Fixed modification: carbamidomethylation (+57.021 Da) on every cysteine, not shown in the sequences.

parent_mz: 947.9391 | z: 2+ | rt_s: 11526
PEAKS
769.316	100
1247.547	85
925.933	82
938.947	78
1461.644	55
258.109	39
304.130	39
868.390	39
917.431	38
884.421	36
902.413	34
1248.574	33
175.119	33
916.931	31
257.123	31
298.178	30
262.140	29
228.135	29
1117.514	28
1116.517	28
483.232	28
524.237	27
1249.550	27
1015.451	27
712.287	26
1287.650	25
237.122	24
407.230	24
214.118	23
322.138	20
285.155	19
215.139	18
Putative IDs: {"YTGLNVMTFVGGMDFDK": "99%"}
Modifications: none; Monoisotopic mass: 1893.8641 Da; Intensity explained: 52%; Species: Pseudomonas aeruginosa; Measured neutral mass: 1893.864 Da; Residues whose order the peaks leave open: Y1-G3, L4-V6, G12-M13, D14-F15, D16-K17
Marked peaks: 262.140 (y(2) +DK); 524.237 (y(4) +DF); 712.287 (y(6) +GM); 769.316 (y(7) +G); 868.390 (y(8) +V); 1015.451 (y(9) +F); 1116.517 (y(10) +T); 1247.547 (y(11) +M); 322.138 (b(3) +YTG); 304.130 (b(3)-H2O); 237.122 (a(2)); 938.947 (p-H2O(2+)); 214.118 (internal NV); 228.135 (internal LN); 285.155 (internal GLN); 1117.514 (y(10)+i)

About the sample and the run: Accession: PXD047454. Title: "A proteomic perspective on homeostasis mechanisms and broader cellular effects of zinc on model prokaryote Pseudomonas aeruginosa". This one is from Pseudomonas aeruginosa PAO1. Digestion: trypsin. The measurements were made on Q Exactive.